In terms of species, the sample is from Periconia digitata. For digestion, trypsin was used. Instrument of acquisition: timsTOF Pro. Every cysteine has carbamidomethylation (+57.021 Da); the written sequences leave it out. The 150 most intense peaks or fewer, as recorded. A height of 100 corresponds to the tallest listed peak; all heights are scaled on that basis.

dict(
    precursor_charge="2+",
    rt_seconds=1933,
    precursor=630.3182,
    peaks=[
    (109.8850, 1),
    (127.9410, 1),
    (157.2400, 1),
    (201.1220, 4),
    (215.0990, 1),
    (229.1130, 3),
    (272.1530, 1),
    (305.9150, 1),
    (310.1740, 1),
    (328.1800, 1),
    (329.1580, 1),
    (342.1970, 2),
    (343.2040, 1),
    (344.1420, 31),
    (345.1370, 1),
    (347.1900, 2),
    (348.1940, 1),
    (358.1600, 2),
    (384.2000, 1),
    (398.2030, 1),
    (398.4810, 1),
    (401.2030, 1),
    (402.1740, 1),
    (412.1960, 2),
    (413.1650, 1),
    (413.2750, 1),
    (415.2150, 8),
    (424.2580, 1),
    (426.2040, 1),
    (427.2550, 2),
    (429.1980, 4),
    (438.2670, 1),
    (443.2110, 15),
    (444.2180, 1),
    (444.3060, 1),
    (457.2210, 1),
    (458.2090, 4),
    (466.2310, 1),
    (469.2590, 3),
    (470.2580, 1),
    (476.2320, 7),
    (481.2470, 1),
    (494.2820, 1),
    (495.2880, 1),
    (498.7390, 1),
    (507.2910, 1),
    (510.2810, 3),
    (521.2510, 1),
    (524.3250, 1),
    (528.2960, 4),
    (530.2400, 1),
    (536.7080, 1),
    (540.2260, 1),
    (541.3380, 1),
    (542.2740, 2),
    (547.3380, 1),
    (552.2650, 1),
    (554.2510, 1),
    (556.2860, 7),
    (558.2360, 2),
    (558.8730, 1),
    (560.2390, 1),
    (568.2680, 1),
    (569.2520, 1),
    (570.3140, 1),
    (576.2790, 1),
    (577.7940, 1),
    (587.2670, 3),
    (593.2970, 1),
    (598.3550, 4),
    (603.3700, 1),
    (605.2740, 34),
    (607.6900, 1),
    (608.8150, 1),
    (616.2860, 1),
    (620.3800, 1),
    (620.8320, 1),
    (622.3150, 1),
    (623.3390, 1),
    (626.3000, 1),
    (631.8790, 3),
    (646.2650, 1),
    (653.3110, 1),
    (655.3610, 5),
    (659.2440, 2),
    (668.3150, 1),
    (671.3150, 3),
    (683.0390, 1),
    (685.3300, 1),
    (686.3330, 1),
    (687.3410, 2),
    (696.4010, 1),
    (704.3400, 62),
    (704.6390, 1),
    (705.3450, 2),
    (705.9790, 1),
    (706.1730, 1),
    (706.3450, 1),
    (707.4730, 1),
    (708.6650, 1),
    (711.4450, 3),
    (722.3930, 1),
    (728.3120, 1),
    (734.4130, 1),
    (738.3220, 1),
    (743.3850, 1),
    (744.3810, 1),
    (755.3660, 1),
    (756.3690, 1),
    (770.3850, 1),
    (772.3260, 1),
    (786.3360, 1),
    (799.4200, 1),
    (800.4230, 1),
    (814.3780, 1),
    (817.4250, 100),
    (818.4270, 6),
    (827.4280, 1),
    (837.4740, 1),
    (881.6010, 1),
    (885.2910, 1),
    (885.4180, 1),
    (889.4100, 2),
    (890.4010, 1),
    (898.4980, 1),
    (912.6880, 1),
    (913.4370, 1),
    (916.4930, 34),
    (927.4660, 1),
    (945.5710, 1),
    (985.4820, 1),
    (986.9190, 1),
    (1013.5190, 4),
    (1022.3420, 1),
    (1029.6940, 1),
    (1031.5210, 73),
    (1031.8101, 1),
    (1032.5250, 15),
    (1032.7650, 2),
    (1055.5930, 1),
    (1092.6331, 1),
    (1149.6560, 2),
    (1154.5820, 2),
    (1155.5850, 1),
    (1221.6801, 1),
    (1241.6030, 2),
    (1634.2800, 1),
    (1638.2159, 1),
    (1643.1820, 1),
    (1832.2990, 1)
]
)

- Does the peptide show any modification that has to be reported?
  None to report.

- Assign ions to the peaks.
  201.1220: a2, 215.0990: internal DV, 344.1420: b3, 347.1900: y3, 348.1940: y3+i, 358.1600: internal VEE, 415.2150: a4, 427.2550: internal DVLV, 429.1980: internal VEEA, 443.2110: b4, 444.2180: b4+i, 476.2320: y4, 587.2670: y5-18, 605.2740: y5, 655.3610: b6, 704.3400: y6, 705.3450: y6+i, 706.3450: y6+2i, 799.4200: y7-18, 800.4230: y7-18+i, 817.4250: y7, 818.4270: y7+i, 913.4370: b8, 916.4930: y8, 1031.5210: y9, 1032.5250: y9+i

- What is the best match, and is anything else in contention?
  DIDVLVEEAEK
Reliability: very high, 99%
Competing matches: none